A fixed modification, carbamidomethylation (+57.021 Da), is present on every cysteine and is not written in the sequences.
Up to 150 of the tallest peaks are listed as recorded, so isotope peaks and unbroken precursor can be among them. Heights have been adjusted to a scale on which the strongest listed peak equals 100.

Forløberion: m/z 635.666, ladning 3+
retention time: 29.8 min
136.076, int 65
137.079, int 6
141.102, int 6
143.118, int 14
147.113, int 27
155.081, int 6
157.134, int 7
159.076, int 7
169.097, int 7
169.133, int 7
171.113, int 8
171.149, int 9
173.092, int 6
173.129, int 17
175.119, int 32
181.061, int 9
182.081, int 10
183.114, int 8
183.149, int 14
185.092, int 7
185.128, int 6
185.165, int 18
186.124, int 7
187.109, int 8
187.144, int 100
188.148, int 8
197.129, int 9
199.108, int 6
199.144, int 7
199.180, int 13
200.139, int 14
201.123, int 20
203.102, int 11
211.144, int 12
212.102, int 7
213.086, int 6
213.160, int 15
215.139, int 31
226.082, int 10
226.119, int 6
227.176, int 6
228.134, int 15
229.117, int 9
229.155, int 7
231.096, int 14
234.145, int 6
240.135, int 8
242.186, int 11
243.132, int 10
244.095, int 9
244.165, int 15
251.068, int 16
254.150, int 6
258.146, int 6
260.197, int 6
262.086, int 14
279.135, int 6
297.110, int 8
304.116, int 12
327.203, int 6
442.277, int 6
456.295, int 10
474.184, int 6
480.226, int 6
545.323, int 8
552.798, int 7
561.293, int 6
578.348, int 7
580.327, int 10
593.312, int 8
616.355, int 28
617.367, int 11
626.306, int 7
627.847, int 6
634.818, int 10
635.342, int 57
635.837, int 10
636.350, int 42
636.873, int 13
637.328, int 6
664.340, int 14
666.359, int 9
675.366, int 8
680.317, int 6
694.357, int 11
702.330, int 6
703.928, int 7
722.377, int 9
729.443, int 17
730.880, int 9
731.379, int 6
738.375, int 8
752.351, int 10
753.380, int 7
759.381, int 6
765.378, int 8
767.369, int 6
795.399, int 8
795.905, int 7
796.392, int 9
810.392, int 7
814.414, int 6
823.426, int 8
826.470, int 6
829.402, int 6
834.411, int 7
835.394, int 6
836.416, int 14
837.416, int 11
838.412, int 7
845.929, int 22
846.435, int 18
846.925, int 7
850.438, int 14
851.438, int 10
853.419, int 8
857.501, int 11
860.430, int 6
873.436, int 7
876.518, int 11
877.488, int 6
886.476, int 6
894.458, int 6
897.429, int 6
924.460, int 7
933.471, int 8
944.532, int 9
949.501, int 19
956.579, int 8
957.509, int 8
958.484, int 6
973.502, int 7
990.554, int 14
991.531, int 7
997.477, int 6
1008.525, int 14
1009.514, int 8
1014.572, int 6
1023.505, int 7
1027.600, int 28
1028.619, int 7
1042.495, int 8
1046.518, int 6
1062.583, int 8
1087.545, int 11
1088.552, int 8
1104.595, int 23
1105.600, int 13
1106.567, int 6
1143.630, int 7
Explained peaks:
y_1 +R: 175.119
y_4 +QNK: 545.323
y_5 +A: 616.355
y_6 +I: 729.443
y_7 +F: 876.518
y_8 +N: 990.554
y_9 +N: 1104.595
y_9^2+: 552.798
y_11^2+ +NI: 666.359
y_12^2+ +E: 730.880
y_13^2+ +E: 795.399
y_14^2+ +T: 845.929
b_2 +TI: 215.139
y_8-NH3: 973.502
y_9-NH3: 1087.545
y_12-NH3^2+: 722.377
b_2-H2O: 197.129
b_8-H2O: 897.429
a_2: 187.144
int(TEEN): 474.184
a_2 13C: 188.148
y_12^2+ 13C: 731.379
y_13^2+ 13C: 795.905
y_14^2+ 13C: 846.435
y_9-NH3 13C: 1088.552
y_9 13C: 1105.600
Ranked matches:
- TITEENINNFIAQNKR	99%
Mods: none
Chemical formula: C81H133N25O28
Calculated monoisotopic mass: 1903.9752 Da
Share of listed intensity explained: 25%

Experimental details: The sample comes from Pocillopora acuta. Experimental condition: material: whole larvae (pool of 10); time: planula larva. The digest was prepared with trypsin. Instrument: Q Exactive HF; fragmentation: HCD.